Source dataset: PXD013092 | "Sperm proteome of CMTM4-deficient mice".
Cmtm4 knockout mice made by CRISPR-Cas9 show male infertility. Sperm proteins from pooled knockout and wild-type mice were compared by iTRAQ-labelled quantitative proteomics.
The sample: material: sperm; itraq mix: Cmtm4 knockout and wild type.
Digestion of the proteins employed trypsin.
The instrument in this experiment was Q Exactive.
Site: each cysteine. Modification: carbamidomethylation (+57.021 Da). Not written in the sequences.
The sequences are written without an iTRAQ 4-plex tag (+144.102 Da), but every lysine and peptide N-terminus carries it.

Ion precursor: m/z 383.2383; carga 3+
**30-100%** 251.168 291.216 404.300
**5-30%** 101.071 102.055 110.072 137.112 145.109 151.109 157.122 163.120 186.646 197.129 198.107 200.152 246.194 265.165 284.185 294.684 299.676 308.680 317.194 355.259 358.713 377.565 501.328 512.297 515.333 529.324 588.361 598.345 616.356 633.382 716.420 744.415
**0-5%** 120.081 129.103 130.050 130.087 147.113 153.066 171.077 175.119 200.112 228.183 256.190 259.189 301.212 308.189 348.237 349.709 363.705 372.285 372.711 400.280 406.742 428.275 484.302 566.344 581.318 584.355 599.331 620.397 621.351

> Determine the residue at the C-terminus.
It is lysine (K).

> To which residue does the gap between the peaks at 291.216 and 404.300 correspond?
The step is 113.084; leucine or isoleucine (L/I) has residue mass 113.084 and matches it.

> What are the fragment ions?
ion	m/z
y1	291.216
y2	404.300
b1	301.212
b1 2+	151.109
b2	400.280
b3	529.324
b3 2+	265.165
b4	616.356
b4 2+	308.680
b5	744.415
b5 2+	372.711
y3-NH3	515.333
b3-NH3	512.297
b4-H2O	598.345
b4-NH3	599.331
b4-H2O 2+	299.676
b5-H2O 2+	363.705
a2	372.285
a3	501.328
a4	588.361
a5	716.420
parent-NH3 3+	377.565
imm(Q)	101.071
imm(E)	102.055
whole tag	145.109

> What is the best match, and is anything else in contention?
1. RVESQLK: 0.99

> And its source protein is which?
Aspartate aminotransferase, mitochondrial (Got2, P05202), residues 303 to 309.

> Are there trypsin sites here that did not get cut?
Yes, 1: after R1.

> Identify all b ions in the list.
b1, b2, b3, b4 and b5.